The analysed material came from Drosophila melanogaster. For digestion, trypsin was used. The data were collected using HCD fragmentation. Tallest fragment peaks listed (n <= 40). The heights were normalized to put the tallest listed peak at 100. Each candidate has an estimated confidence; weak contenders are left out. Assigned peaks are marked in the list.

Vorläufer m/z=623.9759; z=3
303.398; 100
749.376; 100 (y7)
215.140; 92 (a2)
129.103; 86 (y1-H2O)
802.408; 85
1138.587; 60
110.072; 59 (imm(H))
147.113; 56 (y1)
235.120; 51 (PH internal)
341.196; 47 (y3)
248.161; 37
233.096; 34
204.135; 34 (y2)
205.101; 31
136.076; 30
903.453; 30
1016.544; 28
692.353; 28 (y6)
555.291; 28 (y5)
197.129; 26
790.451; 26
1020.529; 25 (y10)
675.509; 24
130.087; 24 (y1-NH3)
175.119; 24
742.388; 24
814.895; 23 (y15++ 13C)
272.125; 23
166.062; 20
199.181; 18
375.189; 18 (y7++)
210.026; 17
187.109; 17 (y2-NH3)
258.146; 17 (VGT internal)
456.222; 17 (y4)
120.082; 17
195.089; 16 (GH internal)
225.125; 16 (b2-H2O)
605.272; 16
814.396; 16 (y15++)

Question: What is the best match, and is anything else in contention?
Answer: ELPHC(cam)NVGTIGHVDHGK
Estimated probability: 99%

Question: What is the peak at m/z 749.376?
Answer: At m/z 749.376 the ion is y7, which denotes the last 7 residues (GHVDHGK), charge 1+.

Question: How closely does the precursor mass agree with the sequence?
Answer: Calculated m/z 623.9723 implies an error of +5.7 ppm.